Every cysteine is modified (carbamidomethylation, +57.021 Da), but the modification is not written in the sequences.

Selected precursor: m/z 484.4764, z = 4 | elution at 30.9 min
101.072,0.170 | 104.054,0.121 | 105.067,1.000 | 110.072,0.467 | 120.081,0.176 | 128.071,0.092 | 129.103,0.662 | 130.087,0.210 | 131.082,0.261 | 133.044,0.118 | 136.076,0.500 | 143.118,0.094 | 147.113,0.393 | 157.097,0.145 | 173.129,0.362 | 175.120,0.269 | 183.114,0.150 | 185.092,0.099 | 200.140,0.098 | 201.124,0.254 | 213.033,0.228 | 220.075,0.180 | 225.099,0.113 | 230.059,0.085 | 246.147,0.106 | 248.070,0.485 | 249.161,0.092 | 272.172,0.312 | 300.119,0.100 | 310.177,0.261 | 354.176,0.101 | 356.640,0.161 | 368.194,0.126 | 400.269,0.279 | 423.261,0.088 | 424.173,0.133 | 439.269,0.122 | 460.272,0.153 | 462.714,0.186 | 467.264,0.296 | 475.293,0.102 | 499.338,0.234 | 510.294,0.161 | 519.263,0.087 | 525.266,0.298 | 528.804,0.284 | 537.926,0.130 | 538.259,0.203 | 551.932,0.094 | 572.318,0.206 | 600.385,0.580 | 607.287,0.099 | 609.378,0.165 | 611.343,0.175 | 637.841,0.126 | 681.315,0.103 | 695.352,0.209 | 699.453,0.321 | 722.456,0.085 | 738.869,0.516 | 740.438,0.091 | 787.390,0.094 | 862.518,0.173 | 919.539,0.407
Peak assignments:
  175.120 y1 +R
  272.172 y2 +P
  400.269 y3 +K
  499.338 y4 +V
  600.385 y5 +T
  699.453 y6 +V
  862.518 y7 +Y
  919.539 y8 +G
  460.272 y8^2
  528.804 y9^2 +H
  572.318 y10^2 +S
  637.841 y11^2 +M
  695.352 y12^2 +D
  738.869 y13^2 +S
  787.390 y14^2 +P
  525.266 y14^3
  248.070 b2 +SC
  230.059 b2-H2O
  220.075 a2
  157.097 int PS-CO
  173.129 int VT-CO
  183.114 int VT-H2O
  185.092 int PS
  201.124 int VT
  225.099 int SH
  300.119 int PSD
  104.054 Imm-M
  110.072 Imm-H
  133.044 Imm-C(cam)
  136.076 Imm-Y
Sequence: SCNPSDMSHGYVTVKPR - 99%
Modifications: only the fixed ones; Error: -0.5 ppm; Backbone bonds with an ion: 15 of 16; From protein: Bifunctional epoxide hydrolase 2 (EPHX2, P34913); Stretches of unproven order: S1-C2

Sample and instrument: Origin (species): Homo sapiens. Experimental condition: material: liver tissue; method: LC-MS/MS, Q Exactive HF. Which fragmentation method? HCD.